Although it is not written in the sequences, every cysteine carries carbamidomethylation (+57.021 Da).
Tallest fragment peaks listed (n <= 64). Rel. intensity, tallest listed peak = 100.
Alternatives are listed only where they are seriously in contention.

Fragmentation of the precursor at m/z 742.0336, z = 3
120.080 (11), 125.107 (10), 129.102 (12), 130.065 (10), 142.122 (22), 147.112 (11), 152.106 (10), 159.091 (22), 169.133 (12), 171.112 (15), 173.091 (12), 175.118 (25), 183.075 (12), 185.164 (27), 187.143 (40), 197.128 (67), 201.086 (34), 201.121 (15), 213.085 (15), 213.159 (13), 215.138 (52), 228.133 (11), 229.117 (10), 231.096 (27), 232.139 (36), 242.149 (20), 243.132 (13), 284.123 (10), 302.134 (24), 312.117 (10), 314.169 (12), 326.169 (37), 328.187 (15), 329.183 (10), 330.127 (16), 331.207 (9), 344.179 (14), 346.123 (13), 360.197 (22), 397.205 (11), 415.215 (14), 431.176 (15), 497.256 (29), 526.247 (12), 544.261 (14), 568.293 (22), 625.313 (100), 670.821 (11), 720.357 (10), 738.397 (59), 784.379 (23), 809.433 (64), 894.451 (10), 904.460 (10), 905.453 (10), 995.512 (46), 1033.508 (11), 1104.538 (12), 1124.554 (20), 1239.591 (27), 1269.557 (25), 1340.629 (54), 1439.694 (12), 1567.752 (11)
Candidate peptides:
1. LTEAELGAVTDEWALGAHQGR [0.99]
PTMs: none | Chemical formula: C96H150N28O33 | Calculated mass: 2223.0920 Da | Precursor mass error: -5.9 ppm | Stretches of unproven order: L1-T2, G7-A8
Fragment annotation:
120.080 11 ?
125.107 10 ?
129.102 12 ?
130.065 10 ?
142.122 22 ?
147.112 11 ?
152.106 10 ?
159.091 22 imm W
169.133 12 ?
171.112 15 internal LG
173.091 12 internal EA-CO
175.118 25 y1
183.075 12 internal EA-H2O
185.164 27 ?
187.143 40 a2
197.128 67 b2-H2O
201.086 34 internal EA
201.121 15 internal VT
213.085 15 internal TE-H2O
213.159 13 ?
215.138 52 b2
228.133 11 internal GAV
229.117 10 ?
231.096 27 internal TE
232.139 36 y2
242.149 20 internal LGA
243.132 13 internal EL
284.123 10 internal TEA-H2O
302.134 24 internal TEA
312.117 10 internal EAE-H2O
314.169 12 internal AEL
326.169 37 b3-H2O
328.187 15 ?
329.183 10 internal GAVT
330.127 16 internal EAE
331.207 9 ?
344.179 14 b3
346.123 13 internal TDE
360.197 22 y3
397.205 11 b4-H2O
415.215 14 b4
431.176 15 internal TEAE
497.256 29 y4
526.247 12 b5-H2O
544.261 14 b5
568.293 22 y5
625.313 100 y6
670.821 11 y12++
720.357 10 y13++
738.397 59 y7
784.379 23 y15++
809.433 64 y8
894.451 10 ?
904.460 10 ?
905.453 10 ?
995.512 46 y9
1033.508 11 ?
1104.538 12 ?
1124.554 20 y10
1239.591 27 y11
1269.557 25 ?
1340.629 54 y12
1439.694 12 y13
1567.752 11 y15

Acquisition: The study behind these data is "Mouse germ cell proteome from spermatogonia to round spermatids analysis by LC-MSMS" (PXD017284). Sample species: Mus musculus. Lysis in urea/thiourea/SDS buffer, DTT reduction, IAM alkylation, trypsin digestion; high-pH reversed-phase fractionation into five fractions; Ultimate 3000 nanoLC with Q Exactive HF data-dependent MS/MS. Sample details: material: male germ cells; fraction: fraction 1. Digestion was done with trypsin. Instrument used: Q Exactive HF. Fragmentation used: HCD.